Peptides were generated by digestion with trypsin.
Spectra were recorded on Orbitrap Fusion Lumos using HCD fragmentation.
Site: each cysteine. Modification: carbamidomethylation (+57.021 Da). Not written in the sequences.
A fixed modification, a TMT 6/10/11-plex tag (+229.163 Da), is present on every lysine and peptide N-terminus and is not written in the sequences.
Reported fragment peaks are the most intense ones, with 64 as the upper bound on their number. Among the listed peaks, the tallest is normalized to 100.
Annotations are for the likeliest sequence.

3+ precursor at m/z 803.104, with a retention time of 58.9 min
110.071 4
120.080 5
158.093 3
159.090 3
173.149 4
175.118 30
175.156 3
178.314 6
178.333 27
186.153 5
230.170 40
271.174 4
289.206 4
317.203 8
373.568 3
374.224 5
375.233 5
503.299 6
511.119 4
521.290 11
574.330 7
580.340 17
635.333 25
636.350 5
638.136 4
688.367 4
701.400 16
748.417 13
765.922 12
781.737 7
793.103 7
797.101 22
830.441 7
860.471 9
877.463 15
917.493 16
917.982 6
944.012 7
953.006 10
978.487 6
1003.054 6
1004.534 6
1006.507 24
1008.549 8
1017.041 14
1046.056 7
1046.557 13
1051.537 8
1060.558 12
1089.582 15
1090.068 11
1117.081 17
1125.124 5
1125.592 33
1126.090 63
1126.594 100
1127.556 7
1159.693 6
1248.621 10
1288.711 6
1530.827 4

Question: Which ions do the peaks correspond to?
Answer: 175.118 y1; 375.233 y3; 503.299 y4; 574.330 y5; 688.367 y6; 1159.693 y8; 580.340 y8++; 1288.711 y9; 701.400 y10++; 1530.827 y11; 765.922 y11++; 830.441 y12++; 944.012 y14++; 1046.056 y16++; 317.203 b1; 374.224 b2; 521.290 b3; 635.333 b4; 748.417 b5; 877.463 b6; 1006.507 b7; 1248.621 b9; 860.471 b11++; 917.493 b12++; 953.006 b13++; 1017.041 b14++; 1060.558 b15++; 1117.081 b16++; 158.093 y1-NH3; 271.174 y2-NH3; 636.350 y9-NH3++; 1008.549 y15-H2O++; 1051.537 b15-H2O++; 289.206 a1; 797.101 precursor-H2O+++; 120.080 immonium F; 230.170 cleaved tag; 1046.557 y16++ iso1

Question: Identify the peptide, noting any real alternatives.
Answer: SGFNLEELEKNNAQSIR
Match probability: 99%
Other possibilities: none in contention

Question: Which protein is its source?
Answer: Guanine nucleotide-binding protein-like 3 (GNL3, Q9BVP2), residues 425 to 441.

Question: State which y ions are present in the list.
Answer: y1, y3, y4, y5, y6, y8, y9, y10, y11, y12, y14 and y16.

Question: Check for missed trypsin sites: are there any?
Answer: 1 found, after K10.